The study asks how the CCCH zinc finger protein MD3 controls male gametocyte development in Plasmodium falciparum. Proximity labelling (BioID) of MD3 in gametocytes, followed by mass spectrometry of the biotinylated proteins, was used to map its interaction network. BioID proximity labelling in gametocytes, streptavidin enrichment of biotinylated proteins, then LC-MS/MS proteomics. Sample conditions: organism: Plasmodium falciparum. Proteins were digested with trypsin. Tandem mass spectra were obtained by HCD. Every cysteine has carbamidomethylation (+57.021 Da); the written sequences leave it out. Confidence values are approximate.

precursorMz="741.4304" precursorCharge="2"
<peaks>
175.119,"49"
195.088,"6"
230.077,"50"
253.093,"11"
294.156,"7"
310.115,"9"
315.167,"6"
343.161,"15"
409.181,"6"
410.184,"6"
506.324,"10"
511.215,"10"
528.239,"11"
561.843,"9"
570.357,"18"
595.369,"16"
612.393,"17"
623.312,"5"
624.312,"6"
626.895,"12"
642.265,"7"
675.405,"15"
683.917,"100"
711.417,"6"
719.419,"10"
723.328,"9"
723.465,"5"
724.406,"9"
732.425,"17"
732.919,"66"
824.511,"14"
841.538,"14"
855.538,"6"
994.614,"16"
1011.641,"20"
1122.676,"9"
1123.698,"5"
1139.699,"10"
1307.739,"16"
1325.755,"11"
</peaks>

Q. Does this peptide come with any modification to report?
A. No, none to report.

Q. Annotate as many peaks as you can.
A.
175.119	y1
612.393	y5
841.538	y7
1011.641	y9
506.324	y9^2
1139.699	y10
570.357	y10^2
626.895	y11^2
683.917	y12^2
230.077	b2
343.161	b3
528.239	b5
1307.739	b12
595.369	y5-NH3
723.465	y6-NH3
824.511	y7-NH3
994.614	y9-NH3
1122.676	y10-NH3
561.843	y10-NH3^2
675.405	y12-NH3^2
511.215	b5-NH3
623.312	b6-H2O
315.167	a3
732.425	precursor-H2O^2
732.919	precursor-NH3^2

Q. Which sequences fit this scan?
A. DNIQGITKPAIRR (0.99)

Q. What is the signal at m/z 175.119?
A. m/z 175.119 = y1; the last residue (R), charge 1+.

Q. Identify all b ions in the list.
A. b2, b3, b5 and b12.

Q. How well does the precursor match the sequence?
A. Theory gives m/z 741.4310; the error is then -0.8 ppm.

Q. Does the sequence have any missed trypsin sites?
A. It contains 1, located after R12.